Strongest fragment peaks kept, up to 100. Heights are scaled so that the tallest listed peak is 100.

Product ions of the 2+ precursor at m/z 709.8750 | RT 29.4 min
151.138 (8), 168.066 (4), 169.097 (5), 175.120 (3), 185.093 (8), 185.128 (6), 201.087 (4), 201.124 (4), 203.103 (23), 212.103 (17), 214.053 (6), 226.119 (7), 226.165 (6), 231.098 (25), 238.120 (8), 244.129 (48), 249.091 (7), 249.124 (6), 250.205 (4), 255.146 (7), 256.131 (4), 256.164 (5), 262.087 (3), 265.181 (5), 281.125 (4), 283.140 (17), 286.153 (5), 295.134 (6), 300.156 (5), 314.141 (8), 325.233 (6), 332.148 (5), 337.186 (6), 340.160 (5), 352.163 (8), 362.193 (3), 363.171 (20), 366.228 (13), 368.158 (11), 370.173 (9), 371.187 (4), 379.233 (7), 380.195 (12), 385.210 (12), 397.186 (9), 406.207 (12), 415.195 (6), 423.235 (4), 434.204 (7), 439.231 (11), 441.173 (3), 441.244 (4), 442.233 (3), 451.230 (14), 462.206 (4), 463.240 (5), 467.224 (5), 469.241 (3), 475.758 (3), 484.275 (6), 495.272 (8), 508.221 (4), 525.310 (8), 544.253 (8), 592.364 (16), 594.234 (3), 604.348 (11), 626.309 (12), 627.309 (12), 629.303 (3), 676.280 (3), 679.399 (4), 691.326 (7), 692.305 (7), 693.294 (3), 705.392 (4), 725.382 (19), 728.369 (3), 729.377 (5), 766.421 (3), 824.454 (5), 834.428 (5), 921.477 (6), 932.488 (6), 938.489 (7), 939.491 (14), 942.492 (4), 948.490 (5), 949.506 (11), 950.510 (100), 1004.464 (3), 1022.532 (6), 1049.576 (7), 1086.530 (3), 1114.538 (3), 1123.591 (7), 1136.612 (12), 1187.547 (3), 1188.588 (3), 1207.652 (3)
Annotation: 151.138: y1; 212.103: b3; 226.119: internal GPA; 238.120: internal PAS-H2O; 250.205: y2; 255.146: a4; 256.131: internal PAS; 283.140: b4; 352.163: b5-H2O; 370.173: b5; 441.244: a6; 442.233: internal PGTSV; 451.230: b6-H2O; 469.241: b6; 475.758: y10(2+); 592.364: y6; 679.399: y7; 766.421: y8; 932.488: y10-H2O; 950.510: y10; 1049.576: y11; 1136.612: y12; 1207.652: y13
Likeliest peptide: GGPASVPSSSPGTSVK(+4)
Posterior probability: 99%
Modifications: a SILAC label on K16; Explained intensity: 32%; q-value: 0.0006; Order taken from the database: G1-P3, P7-S8, P11-S14

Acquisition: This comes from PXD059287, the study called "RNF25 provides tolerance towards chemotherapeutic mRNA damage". Origin (species): Homo sapiens. Conditions of this sample: strain: HAP1; material: cells; dose: 5 µM; time: 4 hours; extract: diGly (ubiquitin remnant) peptide enrichment. Cleaved with trypsin. Instrument used: Q Exactive Plus. Fragmentation used: HCD.